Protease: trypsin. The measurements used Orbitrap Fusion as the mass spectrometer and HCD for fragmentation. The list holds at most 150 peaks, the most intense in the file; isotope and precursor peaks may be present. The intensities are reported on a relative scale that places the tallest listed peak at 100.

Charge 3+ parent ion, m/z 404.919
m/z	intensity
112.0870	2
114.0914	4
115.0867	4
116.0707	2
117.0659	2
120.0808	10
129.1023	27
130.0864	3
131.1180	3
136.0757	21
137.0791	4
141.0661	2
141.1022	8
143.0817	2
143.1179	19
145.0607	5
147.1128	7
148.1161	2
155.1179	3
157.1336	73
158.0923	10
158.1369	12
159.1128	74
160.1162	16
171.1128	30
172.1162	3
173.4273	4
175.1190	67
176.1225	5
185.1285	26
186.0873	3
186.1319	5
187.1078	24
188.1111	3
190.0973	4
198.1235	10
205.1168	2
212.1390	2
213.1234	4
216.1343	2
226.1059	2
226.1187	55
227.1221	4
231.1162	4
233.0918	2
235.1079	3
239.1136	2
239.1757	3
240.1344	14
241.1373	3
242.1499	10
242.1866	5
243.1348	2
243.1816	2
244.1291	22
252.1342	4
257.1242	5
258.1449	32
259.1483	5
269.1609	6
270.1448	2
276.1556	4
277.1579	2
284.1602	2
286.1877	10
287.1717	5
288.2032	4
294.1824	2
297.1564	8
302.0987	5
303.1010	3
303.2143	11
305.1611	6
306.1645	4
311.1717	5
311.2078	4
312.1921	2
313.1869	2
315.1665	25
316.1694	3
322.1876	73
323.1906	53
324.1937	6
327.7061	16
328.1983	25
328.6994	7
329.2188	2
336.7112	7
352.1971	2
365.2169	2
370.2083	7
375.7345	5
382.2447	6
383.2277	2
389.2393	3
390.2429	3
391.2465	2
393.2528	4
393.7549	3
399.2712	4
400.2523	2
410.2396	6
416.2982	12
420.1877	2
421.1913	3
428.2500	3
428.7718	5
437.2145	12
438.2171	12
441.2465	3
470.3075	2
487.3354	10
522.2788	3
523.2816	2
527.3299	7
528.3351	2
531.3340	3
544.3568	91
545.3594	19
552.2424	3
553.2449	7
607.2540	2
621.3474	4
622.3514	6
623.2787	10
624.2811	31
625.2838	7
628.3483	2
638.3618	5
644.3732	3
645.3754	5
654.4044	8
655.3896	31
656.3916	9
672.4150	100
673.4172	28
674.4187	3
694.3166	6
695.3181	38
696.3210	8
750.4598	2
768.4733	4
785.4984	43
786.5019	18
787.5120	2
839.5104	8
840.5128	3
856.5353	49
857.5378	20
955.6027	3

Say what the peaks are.
mz,ion
112.09,immonium R-NH3
117.07,int. GS-CO
143.12,a2
145.06,int. GS
157.13,int. AI-CO
158.09,y1-NH3
158.14,int. AI-CO iso1
159.11,int. SV-CO
160.12,int. SV-CO iso1
171.11,b2
172.12,b2 iso1
175.12,y1
176.12,y1 iso1
185.13,int. AI
186.09,int. QG
186.13,int. AI iso1
187.11,int. SV
188.11,int. SV iso1
226.12,int. GSV-H2O
227.12,int. GSV-H2O iso1
240.13,b3-H2O
241.14,b3-H2O iso1
242.15,int. IQ
242.19,int. LK
244.13,int. GSV
257.12,int. QGA
258.14,b3
259.15,b3 iso1
286.19,y2-NH3
303.21,y2
313.19,int. AIQ
315.17,int. GSVA
316.17,int. GSVA iso1
328.20,y6-NH3^2+
328.70,y6-NH3^2+ iso1
336.71,y6^2+
370.21,int. AIQG
393.25,y7^2+
393.75,y7^2+ iso1
399.27,y3-NH3
400.25,a5
410.24,b5-H2O
416.30,y3
428.25,b5
428.77,y8^2+
470.31,y4-NH3
487.34,y4
527.33,y5-NH3
528.34,y5-NH3 iso1
544.36,y5
545.36,y5 iso1
655.39,y6-NH3
656.39,y6-NH3 iso1
672.42,y6
673.42,y6 iso1
674.42,y6 iso2
768.47,y7-NH3
785.50,y7
786.50,y7 iso1
787.51,y7 iso2
839.51,y8-NH3
840.51,y8-NH3 iso1
856.54,y8
857.54,y8 iso1
955.60,y9

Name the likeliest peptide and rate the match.
LGSVAIQGALKR, probability 99%

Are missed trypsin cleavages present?
The count is 1, after K11.

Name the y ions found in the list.
y1, y2, y3, y4, y5, y6, y7, y8 and y9.